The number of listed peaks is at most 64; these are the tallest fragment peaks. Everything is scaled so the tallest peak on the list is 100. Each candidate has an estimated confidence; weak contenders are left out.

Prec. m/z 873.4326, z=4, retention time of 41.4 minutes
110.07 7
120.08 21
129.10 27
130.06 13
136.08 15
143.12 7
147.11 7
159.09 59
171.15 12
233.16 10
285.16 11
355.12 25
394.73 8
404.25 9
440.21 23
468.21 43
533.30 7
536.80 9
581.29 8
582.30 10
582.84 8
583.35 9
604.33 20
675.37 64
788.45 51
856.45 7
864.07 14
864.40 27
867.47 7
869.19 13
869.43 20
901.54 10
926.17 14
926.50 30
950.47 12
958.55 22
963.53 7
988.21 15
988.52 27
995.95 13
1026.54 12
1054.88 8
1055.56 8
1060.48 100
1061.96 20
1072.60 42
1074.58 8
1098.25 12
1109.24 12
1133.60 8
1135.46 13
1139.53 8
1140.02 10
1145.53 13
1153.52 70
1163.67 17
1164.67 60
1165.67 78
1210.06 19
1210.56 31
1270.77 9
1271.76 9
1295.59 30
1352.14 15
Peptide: DAFANERDTDWSLRQNAEWINGLIAAEKEK (prob. 90%)
Mods: none
Elemental formula: C152H232N44O51
Share of listed intensity explained: 55%
Backbone bonds with an ion: 13 of 29
Protein: L-glutamate gamma-semialdehyde dehydrogenase (Amuc_2066, B2UPA5)
Taxon: Akkermansia muciniphila
Neutral mass: 3489.701 Da
Fragment matches:
  1060.48 b18++
  1153.52 b19++
  675.37 y6+
  159.09 imm(W)
  788.45 y7+
  1072.60 y10+
  1210.56 b20++ 13C
  1295.59 b22++
  129.10 y1-H2O+
  864.40 b22+++ 13C
  958.55 y9+
  120.08 imm(F)
  869.43 parent-NH3++++ 13C
  604.33 y5+
  1210.06 b20++
  1352.14 b23++
  864.07 b22+++
  995.95 b17++
  1135.46 b10+
  869.19 parent-NH3++++
  285.16 int(ING)
  901.54 y8+
  404.25 y3+
  536.80 y10++
  1055.56 y10-NH3+
  394.73 y7++
  533.30 y4+
  147.11 y1+

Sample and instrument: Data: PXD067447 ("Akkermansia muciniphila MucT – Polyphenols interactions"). Taxon: Akkermansia muciniphila ATCC BAA-835. Conditions of this sample: strain: MucT (ATCC BAA-835); material: cells; medium: basal medium; treatment: vehicle control; time: 21 h. Protease for the digest: trypsin. Peptides were fragmented with HCD and the spectra were recorded on Orbitrap Exploris 480.